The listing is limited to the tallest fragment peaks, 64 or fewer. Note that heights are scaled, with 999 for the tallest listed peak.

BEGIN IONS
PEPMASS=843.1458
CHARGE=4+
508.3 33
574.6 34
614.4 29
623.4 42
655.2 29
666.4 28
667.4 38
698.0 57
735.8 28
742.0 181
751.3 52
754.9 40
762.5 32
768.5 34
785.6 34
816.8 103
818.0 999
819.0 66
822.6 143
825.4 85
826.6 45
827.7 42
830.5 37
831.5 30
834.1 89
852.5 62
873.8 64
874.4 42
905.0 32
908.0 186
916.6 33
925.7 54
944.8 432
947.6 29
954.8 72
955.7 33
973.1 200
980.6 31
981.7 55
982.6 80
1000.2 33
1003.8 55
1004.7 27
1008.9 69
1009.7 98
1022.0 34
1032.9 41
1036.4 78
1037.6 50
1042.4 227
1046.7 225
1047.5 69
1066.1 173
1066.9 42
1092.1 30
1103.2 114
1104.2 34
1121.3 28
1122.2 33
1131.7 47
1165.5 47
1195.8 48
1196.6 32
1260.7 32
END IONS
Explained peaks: 508.3 = y4, 623.4 = y5, 751.3 = y6, 852.5 = y7, 980.6 = y8, 1165.5 = y10, 825.4 = y14^2, 1046.7 = b17^2, 1103.2 = b18^2, 1042.4 = b26^3, 1066.1 = b27^3, 973.1 = b16-H2O^2, 816.8 = y14-H2O^2 or y14-NH3^2
Candidates: {"NHLEWSPTRDPEEEELELGQQTQDYVAR": 0.99}
PTMs: none
Backbone bonds with an ion: 10 of 27
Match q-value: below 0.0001

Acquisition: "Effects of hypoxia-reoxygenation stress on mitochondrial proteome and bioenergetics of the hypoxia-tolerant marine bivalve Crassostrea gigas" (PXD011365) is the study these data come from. The sample originates from Magallana gigas. The sample: material: gill mitochondria; extract: phosphoprotein-enriched mitochondrial proteins. Proteins were subjected to digestion with trypsin. MS2 resolution: low (0.5 m/z tolerance).